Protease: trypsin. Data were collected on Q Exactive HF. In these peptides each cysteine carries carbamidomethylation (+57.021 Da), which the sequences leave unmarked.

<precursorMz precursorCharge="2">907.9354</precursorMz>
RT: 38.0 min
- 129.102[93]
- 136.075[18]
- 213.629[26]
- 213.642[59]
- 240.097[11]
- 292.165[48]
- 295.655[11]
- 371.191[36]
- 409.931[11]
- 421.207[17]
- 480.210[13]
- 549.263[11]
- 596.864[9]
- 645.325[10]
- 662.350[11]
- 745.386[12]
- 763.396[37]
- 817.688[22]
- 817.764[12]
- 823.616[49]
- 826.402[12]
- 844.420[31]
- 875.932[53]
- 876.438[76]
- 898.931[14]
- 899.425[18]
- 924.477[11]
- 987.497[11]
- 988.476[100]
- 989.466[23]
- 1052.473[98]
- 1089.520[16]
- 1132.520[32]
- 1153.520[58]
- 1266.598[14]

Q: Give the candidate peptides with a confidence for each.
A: YKEQLTPSQLM[+15.9949]GM[+15.9949]EK, probability 0.99

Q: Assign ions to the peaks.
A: {"480.210": "y4", "1052.473": "y9", "1153.520": "y10", "1266.598": "y11", "826.402": "y14^2", "292.165": "b2", "421.207": "b3", "549.263": "b4", "662.350": "b5", "763.396": "b6", "129.102": "y1-H2O", "988.476": "y9-CH4SO", "1089.520": "y10-CH4SO", "645.325": "b5-NH3", "745.386": "b6-H2O", "875.932": "parent-CH4SO^2", "898.931": "parent-H2O^2", "899.425": "parent-NH3^2", "371.191": "int. EQL", "136.075": "Y immonium", "876.438": "parent-CH4SO^2 13C"}

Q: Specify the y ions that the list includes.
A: y4, y9, y10, y11 and y14.